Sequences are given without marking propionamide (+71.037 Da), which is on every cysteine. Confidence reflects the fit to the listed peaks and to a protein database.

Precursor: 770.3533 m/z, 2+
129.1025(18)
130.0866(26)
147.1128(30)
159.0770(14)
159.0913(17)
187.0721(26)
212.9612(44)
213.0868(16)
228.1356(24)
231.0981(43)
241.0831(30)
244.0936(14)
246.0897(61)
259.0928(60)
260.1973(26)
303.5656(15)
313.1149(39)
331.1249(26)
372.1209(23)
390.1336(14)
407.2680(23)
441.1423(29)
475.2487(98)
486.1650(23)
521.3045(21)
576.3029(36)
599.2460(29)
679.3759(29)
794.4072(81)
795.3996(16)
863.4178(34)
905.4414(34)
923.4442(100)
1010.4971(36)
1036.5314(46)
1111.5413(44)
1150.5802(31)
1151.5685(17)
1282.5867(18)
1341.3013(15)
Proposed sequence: EEMNLEDSANFIK (99%)
PTMs: none; Mass error: -0.1 ppm; Backbone bonds with an ion: 10 of 12; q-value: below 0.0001; Protein: Calcium-transporting ATPase (ATP2A2, A0AAA9T933); Protein's organism: Bos taurus; Observed mass: 1538.692 Da
Peaks accounted for:
129.1025  y1-H2O+
130.0866  y1-NH3+
147.1128  y1+
159.0770  int SA
228.1356  int NL
231.0981  a2+
241.0831  b2-H2O+
246.0897  int MN
259.0928  b2+
260.1973  y2+
372.1209  b3-H2O+
390.1336  b3+
407.2680  y3+
486.1650  b4-H2O+
521.3045  y4+
599.2460  b5-H2O+
679.3759  y6+
794.4072  y7+
905.4414  y8-H2O+
923.4442  y8+
1036.5314  y9+
1150.5802  y10+

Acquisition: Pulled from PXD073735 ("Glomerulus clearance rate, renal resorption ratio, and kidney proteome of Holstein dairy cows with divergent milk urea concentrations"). Origin (species): Bos taurus. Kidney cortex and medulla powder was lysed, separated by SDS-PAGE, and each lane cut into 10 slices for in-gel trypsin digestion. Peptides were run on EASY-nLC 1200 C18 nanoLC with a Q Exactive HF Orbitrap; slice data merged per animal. The protease here was trypsin. The mass spectrometer used for acquisition was Q Exactive HF.